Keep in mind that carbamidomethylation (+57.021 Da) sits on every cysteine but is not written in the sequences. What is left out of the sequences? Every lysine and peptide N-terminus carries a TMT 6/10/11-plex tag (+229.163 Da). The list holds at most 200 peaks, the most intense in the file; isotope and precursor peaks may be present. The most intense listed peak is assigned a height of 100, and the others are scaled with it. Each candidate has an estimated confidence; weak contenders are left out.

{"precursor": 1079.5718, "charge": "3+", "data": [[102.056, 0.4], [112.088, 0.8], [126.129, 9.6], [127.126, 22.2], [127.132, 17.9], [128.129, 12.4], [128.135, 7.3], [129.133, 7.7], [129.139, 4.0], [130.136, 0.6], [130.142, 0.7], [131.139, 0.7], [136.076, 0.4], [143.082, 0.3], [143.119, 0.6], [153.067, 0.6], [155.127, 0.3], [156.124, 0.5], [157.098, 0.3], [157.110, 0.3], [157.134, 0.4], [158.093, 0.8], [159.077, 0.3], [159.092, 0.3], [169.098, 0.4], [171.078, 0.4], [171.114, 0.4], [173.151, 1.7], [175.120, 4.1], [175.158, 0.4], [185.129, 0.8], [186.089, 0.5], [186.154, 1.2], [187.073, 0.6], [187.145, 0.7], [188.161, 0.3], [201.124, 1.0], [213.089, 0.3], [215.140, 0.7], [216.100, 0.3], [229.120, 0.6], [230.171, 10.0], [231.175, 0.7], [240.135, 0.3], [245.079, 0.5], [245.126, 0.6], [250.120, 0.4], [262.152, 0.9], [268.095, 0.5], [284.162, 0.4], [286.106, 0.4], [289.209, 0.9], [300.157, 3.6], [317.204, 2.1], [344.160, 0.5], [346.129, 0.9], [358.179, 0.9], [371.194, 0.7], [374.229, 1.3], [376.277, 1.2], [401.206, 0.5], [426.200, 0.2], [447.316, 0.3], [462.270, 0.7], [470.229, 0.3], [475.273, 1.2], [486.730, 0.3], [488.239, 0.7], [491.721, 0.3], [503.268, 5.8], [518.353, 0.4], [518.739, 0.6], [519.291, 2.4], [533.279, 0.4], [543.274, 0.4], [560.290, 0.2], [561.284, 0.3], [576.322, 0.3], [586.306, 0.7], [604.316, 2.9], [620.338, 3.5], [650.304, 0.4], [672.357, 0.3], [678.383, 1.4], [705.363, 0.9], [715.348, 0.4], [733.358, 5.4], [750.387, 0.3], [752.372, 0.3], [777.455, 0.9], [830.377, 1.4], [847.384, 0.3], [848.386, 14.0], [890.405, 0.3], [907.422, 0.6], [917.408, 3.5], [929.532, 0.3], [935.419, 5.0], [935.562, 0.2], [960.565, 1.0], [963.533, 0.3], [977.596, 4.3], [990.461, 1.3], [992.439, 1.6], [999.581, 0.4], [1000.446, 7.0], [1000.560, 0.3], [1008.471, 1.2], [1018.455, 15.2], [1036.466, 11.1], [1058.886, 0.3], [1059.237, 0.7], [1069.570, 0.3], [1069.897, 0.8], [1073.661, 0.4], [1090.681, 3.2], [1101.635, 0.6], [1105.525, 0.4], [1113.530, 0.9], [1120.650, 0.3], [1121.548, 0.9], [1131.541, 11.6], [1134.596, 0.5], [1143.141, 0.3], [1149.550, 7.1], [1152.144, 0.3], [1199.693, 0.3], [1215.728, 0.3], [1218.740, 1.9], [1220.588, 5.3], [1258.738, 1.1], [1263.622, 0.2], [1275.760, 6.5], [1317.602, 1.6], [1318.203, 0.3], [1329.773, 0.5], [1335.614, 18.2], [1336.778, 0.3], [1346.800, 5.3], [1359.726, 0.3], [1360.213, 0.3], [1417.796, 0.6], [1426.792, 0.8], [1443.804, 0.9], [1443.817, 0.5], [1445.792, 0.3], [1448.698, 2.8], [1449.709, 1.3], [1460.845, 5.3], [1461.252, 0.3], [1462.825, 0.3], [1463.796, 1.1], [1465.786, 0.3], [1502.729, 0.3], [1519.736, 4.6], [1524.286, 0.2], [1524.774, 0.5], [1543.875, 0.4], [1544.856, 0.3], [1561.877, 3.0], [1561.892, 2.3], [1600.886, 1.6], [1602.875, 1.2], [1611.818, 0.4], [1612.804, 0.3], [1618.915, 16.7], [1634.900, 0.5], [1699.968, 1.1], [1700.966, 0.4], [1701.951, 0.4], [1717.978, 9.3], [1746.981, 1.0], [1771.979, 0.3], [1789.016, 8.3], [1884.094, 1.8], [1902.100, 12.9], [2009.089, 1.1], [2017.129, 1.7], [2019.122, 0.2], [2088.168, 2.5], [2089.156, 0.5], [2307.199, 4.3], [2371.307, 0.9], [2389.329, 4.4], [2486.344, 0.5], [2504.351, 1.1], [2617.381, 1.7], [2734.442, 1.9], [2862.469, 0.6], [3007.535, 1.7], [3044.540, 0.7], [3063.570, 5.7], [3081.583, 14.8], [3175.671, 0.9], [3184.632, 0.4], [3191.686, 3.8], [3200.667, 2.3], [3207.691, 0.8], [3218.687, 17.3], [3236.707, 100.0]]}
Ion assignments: immonium E (102.056) | immonium R-NH3 (112.088) | reporter ion (126.129) | reporter ion (127.126) | reporter ion (127.132) | reporter ion (128.129) | reporter ion (128.135) | reporter ion (129.133) | reporter ion (129.139) | reporter ion (130.136) | reporter ion (130.142) | reporter ion (131.139) | internal AV-CO (143.119) | internal VG (157.098) | y1-H2O+ (157.110) | internal IA-CO (157.134) | y1-NH3+ (158.093) | internal GT (159.077) | internal AV (171.114) | y1+ (175.120) | internal IA (185.129) | internal NA (186.089) | internal GE (187.073) | internal TI-CO (187.145) | internal SL (201.124) | internal TI (215.140) | internal TN (216.100) | internal DI (229.120) | intact tag (230.171) | intact tag M+1 (231.175) | internal ED (245.079) | y2-NH3+ (245.126) | y2+ (262.152) | a1+ (289.209) | internal IAD (300.157) | b1+ (317.204) | internal GTNA (344.160) | internal ADIA (371.194) | b2+ (374.229) | internal TIAD (401.206) | y4+ (462.270) | a3+ (475.273) | b3+ (503.268) | y5+ (519.291) | a4+ (576.322) | b4-H2O+ (586.306) | b4+ (604.316) | y6+ (620.338) | a5+ (705.363) | b5-H2O+ (715.348) | b5+ (733.358) | b6-H2O+ (830.377) | b6+ (848.386) | a7+ (907.422) | b7-H2O+ (917.408) | b7+ (935.419) | y7-NH3+ (960.565) | y7+ (977.596) | y18-NH3++ (1000.560) | a8+ (1008.471) | b8-H2O+ (1018.455) | b8+ (1036.466) | y8-NH3+ (1073.661) | y8+ (1090.681) | a9+ (1121.548) | b9-H2O+ (1131.541) | y21-NH3++ (1143.141) | b9+ (1149.550) | y9+ (1218.740) | b10+ (1220.588) | y10-NH3+ (1258.738) | y10+ (1275.760) | b11-H2O+ (1317.602) | y11-NH3+ (1329.773) | b11+ (1335.614) | y11+ (1346.800) | b23++ (1359.726) | y12-NH3+ (1443.817) | b12+ (1448.698) | b12+ M+1 (1449.709) | y12+ (1460.845) | b13+ (1519.736) | y13-H2O+ (1543.875) | y13-NH3+ (1544.856) | y13+ (1561.892) | y14+ (1618.915) | y15-H2O+ (1699.968) | y15-H2O+ M+1 (1700.966) | y15+ (1717.978) | y16-NH3+ (1771.979) | y16+ (1789.016) | y17-H2O+ (1884.094) | y17+ (1902.100) | y18+ (2017.129) | y19+ (2088.168) | y19+ M+1 (2089.156) | y22-H2O+ (2371.307) | y22+ (2389.329) | y23-H2O+ (2486.344) | y23+ (2504.351) | b22+ (2617.381) | y25+ (2734.442) | b25+ (2862.469) | precursor+ (3236.707)
Candidates:
1. SGETEDSTIADIAVGTNAGQIKTGSLSR (0.99)
Mods: only the fixed ones
Elemental formula: C129[13C]8H232N36[15N]2O51
Mass error: -0.1 ppm
Share of listed intensity explained: 81%
Cleavages seen: 27 of 27
Taxon: Cupriavidus necator

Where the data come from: Biological source: Cupriavidus necator H16. Experimental condition: strain: H16; material: cells. Cleaved with trypsin. Spectrometer: Q Exactive. Fragment m/z values are singly charged equivalents where a charge could be assigned, and as recorded otherwise.